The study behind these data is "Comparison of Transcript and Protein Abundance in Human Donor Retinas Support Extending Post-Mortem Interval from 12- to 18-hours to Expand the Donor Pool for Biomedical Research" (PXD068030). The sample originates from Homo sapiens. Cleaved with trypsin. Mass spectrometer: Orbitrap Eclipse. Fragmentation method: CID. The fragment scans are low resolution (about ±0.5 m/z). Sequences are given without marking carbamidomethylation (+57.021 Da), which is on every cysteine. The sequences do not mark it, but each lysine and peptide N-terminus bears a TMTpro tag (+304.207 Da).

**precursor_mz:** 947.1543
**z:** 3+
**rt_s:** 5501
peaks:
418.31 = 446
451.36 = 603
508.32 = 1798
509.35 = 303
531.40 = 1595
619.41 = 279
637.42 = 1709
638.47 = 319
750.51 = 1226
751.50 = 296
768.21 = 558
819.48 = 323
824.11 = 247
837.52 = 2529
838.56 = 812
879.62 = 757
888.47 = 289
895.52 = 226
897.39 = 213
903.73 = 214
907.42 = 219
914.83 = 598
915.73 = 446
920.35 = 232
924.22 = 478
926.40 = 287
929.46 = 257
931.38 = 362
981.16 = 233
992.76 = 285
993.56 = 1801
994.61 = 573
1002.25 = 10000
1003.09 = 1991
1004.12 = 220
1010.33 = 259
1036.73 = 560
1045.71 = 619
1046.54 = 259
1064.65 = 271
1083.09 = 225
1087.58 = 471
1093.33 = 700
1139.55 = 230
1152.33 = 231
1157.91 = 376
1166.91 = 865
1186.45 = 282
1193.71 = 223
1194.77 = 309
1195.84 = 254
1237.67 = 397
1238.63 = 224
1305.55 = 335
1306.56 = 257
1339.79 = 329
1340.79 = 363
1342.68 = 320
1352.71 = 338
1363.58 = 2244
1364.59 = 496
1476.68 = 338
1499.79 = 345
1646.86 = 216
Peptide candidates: {"VFQAENPFDFM(+15.99)ENISLEGK": 0.99}
Error: +0.5 ppm
Bonds covered: 11 of 18
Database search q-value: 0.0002
From protein: Ribonucleoside-diphosphate reductase subunit M2 B (RRM2B, Q7LG56)
Taxon: Homo sapiens
Measured neutral mass: 2838.441 Da
Order not fixed by the main ion series: V1-E5, P7-F8, N13-I14, S15-L16
Peak annotations:
* 1002.25 = b14++
* 837.52 = y5
* 993.56 = b6
* 508.32 = y2
* 637.42 = y3
* 750.51 = y4 or b4
* 1166.91 = b17++
* 838.56 = y5 isotope
* 451.36 = y1
* 994.61 = b6 isotope
* 924.22 = y13++
* 1237.67 = b8
* 1340.79 = y9
* 1499.79 = b10
* 1352.71 = b9
* 819.48 = y5-H2O
* 638.47 = y3 isotope
* 509.35 = y2 isotope
* 888.47 = b12++
* 1064.65 = y7
* 824.11 = b11++
* 981.16 = y14++
* 1238.63 = b8 isotope
* 1193.71 = y8
* 1646.86 = b11